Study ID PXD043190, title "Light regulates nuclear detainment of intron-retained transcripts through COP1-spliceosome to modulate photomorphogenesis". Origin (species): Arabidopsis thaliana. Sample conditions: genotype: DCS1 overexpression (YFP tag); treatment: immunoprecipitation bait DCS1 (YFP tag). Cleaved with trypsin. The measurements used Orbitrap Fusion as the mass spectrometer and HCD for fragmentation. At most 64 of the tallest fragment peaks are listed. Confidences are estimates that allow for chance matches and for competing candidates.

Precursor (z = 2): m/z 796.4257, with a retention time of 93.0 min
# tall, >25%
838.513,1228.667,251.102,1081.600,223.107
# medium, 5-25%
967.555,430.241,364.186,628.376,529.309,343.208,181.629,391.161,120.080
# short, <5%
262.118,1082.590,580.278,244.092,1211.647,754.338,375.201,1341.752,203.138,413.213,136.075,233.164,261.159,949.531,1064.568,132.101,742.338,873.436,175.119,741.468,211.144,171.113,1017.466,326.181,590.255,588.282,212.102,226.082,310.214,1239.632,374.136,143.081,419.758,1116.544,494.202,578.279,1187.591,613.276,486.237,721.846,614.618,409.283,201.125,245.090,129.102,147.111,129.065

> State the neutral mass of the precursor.
1590.837 Da, obtained as 2 × (m/z − 1.00728).

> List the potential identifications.
#1 SYIFNEPIVVSPAR - secure, 99%

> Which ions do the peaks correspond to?
Imm-F at 120.08, Imm-Y at 136.08, y1 at 175.12, internal PI at 211.14, a2 at 223.11, internal NE-H2O at 226.08, internal IF-CO at 233.16, internal NE at 244.09, b2 at 251.10, internal IF at 261.16, internal FN at 262.12, internal PIV at 310.21, y3-NH3 at 326.18, y3 at 343.21, b3 at 364.19, internal IFN at 375.20, internal FNE at 391.16, internal PIVV at 409.28, y4-NH3 at 413.21, y8^2+ at 419.76, y4 at 430.24, y5 at 529.31, y6 at 628.38, y7 at 741.47, b6 at 754.34, y8 at 838.51, y9 at 967.56, y10-NH3 at 1064.57, y10 at 1081.60, y11-NH3 at 1211.65, y11 at 1228.67, y12 at 1341.75